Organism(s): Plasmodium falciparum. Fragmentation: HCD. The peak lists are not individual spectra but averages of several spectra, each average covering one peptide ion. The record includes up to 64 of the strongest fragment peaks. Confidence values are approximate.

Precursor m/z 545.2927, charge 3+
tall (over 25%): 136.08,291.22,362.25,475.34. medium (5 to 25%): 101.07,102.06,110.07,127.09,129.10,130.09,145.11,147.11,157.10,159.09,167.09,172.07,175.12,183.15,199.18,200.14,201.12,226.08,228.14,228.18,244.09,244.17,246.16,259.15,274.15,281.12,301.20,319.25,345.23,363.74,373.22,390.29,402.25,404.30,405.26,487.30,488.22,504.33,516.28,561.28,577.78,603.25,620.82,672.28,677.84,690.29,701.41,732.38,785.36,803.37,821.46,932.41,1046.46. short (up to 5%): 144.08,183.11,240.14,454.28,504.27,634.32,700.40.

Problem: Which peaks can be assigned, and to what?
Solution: E immonium (102.06), cleaved tag (145.11), b1 (259.15), y1 (291.22), y2-NH3 (345.23), y2 (362.25), y3 (475.34), b3 (488.22), b4 (603.25), b5-H2O (672.28), b5 (690.29), b6-H2O (785.36), b6 (803.37), b7 (932.41), b8 (1046.46)

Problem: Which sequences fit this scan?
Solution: [iTRAQ4plex]-NNDDSLENILAK[iTRAQ4plex]
Probability correct: 99%

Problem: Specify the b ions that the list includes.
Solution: b1, b3, b4, b5, b6, b7 and b8.

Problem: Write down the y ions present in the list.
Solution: y1, y2 and y3.

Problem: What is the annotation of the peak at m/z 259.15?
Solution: The m/z 259.15 peak is b1, meaning the first residue (N), charge 1+.